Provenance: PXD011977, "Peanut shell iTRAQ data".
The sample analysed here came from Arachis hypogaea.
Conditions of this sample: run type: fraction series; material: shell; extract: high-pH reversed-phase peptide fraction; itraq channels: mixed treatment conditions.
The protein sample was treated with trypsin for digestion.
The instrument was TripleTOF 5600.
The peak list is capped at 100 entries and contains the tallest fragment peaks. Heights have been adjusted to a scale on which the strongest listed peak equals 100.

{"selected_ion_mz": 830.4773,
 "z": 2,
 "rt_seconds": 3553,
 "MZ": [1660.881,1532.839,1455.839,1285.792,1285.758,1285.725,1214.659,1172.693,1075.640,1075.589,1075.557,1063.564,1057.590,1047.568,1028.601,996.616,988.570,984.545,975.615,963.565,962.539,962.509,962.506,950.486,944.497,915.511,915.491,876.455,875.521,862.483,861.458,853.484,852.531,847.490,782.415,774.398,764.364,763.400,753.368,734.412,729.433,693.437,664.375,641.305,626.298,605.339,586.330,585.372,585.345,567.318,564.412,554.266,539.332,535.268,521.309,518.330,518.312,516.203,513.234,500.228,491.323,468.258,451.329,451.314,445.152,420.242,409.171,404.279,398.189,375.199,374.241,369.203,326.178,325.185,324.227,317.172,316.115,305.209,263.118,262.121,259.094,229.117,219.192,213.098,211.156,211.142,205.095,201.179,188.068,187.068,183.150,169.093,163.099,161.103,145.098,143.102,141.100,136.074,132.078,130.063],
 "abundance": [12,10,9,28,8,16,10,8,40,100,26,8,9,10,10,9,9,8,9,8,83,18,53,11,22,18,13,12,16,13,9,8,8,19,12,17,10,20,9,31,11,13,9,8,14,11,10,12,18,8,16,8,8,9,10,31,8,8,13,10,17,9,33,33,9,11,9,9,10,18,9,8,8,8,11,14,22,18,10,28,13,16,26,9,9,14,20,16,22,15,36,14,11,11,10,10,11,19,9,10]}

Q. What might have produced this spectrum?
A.
#1 [iTRAQ8plex]-SVNELDLPILGW, probability 99%

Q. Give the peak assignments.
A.
1075.59	b7
734.41	b4
262.12	y2
944.50	b6-H2O
205.10	y1
847.49	b5
962.51	b6
375.20	y3
585.35	y5
1285.73	b9
1455.84	b11
1057.59	b7-H2O

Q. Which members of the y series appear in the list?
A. y1, y2, y3 and y5.

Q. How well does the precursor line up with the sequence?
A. Expected m/z 830.4666; deviation +12.9 ppm.